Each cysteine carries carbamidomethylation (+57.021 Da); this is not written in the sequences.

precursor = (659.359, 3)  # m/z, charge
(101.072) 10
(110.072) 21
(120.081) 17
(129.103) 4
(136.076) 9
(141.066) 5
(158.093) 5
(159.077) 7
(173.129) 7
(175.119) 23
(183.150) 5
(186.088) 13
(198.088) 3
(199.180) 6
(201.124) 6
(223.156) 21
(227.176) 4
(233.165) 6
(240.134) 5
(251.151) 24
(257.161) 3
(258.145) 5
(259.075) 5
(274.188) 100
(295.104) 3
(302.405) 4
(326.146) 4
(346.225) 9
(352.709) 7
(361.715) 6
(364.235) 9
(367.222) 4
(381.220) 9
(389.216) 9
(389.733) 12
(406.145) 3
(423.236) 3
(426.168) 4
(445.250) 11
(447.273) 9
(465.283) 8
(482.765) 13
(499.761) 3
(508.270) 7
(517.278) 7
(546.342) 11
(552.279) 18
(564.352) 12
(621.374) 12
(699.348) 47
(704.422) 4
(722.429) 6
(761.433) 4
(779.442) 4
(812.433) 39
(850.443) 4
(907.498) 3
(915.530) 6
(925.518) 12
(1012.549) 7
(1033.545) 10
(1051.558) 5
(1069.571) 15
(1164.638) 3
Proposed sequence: HIITVGTGQGSLLFYDVR, probability 0.99
PTMs: none
Share of listed intensity explained: 88%
Bonds covered: 16 of 17
Taxon: Homo sapiens
Measured neutral mass: 1975.055 Da
Identified fragments: 101.072 is immonium Q | 110.072 is immonium H | 120.081 is immonium F | 136.076 is immonium Y | 141.066 is int GT-H2O | 158.093 is y1-NH3 | 159.077 is int GT | 173.129 is int TV-CO | 175.119 is y1 | 186.088 is int GQ | 199.180 is int II-CO | 201.124 is int TV | 223.156 is a2 | 227.176 is int II | 240.134 is int TVG-H2O | 251.151 is b2 | 257.161 is y2-NH3 | 258.145 is int TVG | 274.188 is y2 | 346.225 is b3-H2O | 352.709 is b7-H2O^2 | 361.715 is b7^2 | 364.235 is b3 | 381.220 is b8-H2O^2 | 389.216 is y3 | 426.168 is int FYD | 445.250 is b9-H2O^2 | 447.273 is b4-H2O | 465.283 is b4 | 482.765 is b10^2 | 517.278 is b11-H2O^2 | 546.342 is b5-H2O | 552.279 is y4 | 564.352 is b5 | 621.374 is b6 | 699.348 is y5 | 722.429 is b7 | 761.433 is b8-H2O | 779.442 is b8 | 812.433 is y6 | 907.498 is b9 | 925.518 is y7 | 1012.549 is y8 | 1033.545 is b11-H2O | 1051.558 is b11 | 1069.571 is y9 | 1164.638 is b12

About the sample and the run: Material from Homo sapiens was analysed. Sample details: strain: U2OS; material: cells; treatment: MG132 (proteasome inhibitor); dose: 10 µM; time: 4 h; medium: DMEM with 10% fetal bovine serum; extract: diGly (K-ε-GG) antibody enrichment; fraction: pool P1. Peptides were generated by digestion with trypsin. The instrument in this experiment was Q Exactive; ions were fragmented by HCD.